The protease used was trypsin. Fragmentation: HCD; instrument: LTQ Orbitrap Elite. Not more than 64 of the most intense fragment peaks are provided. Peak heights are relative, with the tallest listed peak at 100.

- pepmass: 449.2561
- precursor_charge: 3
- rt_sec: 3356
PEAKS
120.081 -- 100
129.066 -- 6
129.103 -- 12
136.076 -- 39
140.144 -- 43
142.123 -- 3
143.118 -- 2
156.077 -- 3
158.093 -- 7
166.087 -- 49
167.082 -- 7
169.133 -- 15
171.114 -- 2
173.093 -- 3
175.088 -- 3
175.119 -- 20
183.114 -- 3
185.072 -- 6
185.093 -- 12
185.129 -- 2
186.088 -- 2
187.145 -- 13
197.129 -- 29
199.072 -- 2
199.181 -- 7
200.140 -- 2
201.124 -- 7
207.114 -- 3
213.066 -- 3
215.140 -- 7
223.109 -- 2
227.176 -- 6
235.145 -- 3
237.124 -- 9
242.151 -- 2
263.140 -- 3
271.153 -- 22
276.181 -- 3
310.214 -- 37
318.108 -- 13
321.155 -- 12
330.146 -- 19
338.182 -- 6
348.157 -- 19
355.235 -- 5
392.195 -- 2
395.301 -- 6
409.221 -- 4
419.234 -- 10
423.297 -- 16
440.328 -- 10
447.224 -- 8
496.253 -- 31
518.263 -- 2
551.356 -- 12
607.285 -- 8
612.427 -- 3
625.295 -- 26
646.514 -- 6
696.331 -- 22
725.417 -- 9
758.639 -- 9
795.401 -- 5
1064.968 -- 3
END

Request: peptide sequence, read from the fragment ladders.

Since the precursor at m/z 449.2561 has charge 3+, its neutral mass is 1344.746 Da.

Beginning at water plus a proton (19.018), read the y ions from the C-terminus:
y1 175.119: +156.101 = R
y2 338.182: +163.063 = Y
y3 409.221: +71.039 = A
y4 496.253: +87.032 = S
y5 625.295: +129.042 = E
y6 696.331: +71.036 = A
y7 795.401: +99.070 = V
From the final y ion to the full peptide (MH+): 550.35 = a gap (residues unknown)

In the b series, reading runs from the N-terminus and begins at a proton (1.007):
b2 197.129: +196.122 = a gap, perhaps P + V
b3 310.214: +113.085 = L/I
b4 423.297: +113.083 = L/I
b5 551.356: +128.059 = Q

Sequence with mass gaps: [gap 196.122]LLQVAESAYR. Read L as L or I.

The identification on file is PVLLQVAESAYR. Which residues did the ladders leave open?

196.122: PV, 196.121 by calculation
Peptide mass: 1344.740 Da (calculated).

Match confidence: 99%
Annotated peaks:
m/z 136.076: immonium Y
m/z 158.093: y1-NH3
m/z 169.133: a2
m/z 175.119: y1
m/z 197.129: b2
m/z 310.214: b3
m/z 321.155: y2-NH3
m/z 338.182: y2
m/z 355.235: internal LLQ
m/z 392.195: y3-NH3
m/z 395.301: a4
m/z 409.221: y3
m/z 423.297: b4
m/z 496.253: y4
m/z 551.356: b5
m/z 607.285: y5-H2O
m/z 625.295: y5
m/z 696.331: y6
m/z 795.401: y7